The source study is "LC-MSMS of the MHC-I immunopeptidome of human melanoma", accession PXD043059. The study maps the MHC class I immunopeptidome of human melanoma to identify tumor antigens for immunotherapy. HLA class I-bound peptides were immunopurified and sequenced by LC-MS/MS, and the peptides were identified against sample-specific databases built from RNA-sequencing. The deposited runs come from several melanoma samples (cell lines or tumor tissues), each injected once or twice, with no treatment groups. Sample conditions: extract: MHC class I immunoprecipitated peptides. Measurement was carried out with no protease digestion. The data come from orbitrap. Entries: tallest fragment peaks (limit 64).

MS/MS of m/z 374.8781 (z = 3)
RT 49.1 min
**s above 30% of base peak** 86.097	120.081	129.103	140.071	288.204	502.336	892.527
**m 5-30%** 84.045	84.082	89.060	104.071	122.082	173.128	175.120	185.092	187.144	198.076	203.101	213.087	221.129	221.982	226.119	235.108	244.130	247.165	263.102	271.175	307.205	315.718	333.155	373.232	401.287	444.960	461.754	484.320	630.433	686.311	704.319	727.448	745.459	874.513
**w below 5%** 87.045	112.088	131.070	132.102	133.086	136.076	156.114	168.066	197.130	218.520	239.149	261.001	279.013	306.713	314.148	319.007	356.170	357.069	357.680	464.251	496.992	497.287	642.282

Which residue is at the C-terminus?
R, arginine.

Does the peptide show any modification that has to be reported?
No, there is none to report.

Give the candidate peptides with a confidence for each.
ETFDKTILR, very high, 99%

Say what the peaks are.
120.081 Imm-F; 288.204 y(2); 502.336 y(4); 86.097 Imm-L/I; 892.527 y(7); 401.287 y(3); 175.120 y(1); 84.045 Imm-E-H2O; 84.082 Imm-K-NH3; 727.448 y(6)-H2O; 874.513 y(7)-H2O; 630.433 y(5); 244.130 internal DK; 745.459 y(6); 373.232 y(6) 2+; 203.101 a(2); 213.087 b(2)-H2O; 704.319 b(6)-H2O; 315.718 y(5) 2+; 484.320 y(4)-H2O; 271.175 y(2)-NH3; 307.205 y(5)-NH3 2+; 263.102 internal FD; 235.108 internal FD-CO; 112.088 Imm-R-NH3; 497.287 y(8) 2+; 306.713 y(5)-H2O 2+

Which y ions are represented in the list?
y1, y2, y3, y4, y5, y6, y7 and y8.

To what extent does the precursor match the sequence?
With a calculated m/z of 374.8766, the error comes to +3.9 ppm.